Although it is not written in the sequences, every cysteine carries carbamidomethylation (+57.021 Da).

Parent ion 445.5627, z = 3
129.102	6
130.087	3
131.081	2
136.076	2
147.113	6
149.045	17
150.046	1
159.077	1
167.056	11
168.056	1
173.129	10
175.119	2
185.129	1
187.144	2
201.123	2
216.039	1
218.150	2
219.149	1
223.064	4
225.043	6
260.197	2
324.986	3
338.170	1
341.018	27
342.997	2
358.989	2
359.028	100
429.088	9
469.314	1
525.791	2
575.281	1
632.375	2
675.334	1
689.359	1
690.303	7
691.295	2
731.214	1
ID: LRDSM(ox)QQLEAK
Assignment confidence: 60%
Matched peaks:
129.10: y1-H2O
130.09: y1-NH3
147.11: y1
201.12: y2-NH3
218.15: y2

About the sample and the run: The biological source of the sample is Ectocarpus siliculosus. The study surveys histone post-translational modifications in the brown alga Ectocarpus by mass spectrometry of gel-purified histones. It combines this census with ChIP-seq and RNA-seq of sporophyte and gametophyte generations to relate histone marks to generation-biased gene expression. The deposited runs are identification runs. Recorded for this sample: strain: Ec32; material: histones from isolated nuclei; extract: acid-extracted histones, SDS-PAGE gel band, protease digest. The enzyme used for digestion was trypsin. MS/MS on Q Exactive HF-X, fragmentation by HCD.